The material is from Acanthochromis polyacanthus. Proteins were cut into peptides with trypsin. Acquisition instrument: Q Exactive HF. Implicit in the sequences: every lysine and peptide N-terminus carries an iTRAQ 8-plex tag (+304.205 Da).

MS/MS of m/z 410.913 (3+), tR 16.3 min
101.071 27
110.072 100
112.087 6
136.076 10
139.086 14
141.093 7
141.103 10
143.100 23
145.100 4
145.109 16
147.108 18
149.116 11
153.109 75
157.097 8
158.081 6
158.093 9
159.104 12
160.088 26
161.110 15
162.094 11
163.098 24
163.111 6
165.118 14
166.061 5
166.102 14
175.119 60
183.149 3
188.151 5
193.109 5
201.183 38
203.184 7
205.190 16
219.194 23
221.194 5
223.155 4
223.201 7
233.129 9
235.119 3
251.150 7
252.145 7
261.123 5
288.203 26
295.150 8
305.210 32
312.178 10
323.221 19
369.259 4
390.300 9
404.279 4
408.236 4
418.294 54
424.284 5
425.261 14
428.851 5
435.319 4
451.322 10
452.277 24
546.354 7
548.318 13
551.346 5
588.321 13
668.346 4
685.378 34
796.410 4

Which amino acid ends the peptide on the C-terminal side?
R, arginine.

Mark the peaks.
175.12 is y1 +R; 312.18 is y2 +H; 425.26 is y3 +L; 588.32 is y4 +Y; 685.38 is y5 +P; 418.29 is b1 +L; 546.35 is b2 +Q; 158.09 is y1-NH3; 295.15 is y2-NH3; 408.24 is y3-NH3; 668.35 is y5-NH3; 796.41 is y6-NH3; 390.30 is a1; 101.07 is immonium Q; 110.07 is immonium H; 112.09 is immonium R-NH3; 136.08 is immonium Y; 305.21 is cleaved tag

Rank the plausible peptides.
LQPYLHR, 99%

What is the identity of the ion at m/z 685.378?
The signal at m/z 685.378 corresponds to y5, namely the last 5 residues (PYLHR), charge 1+.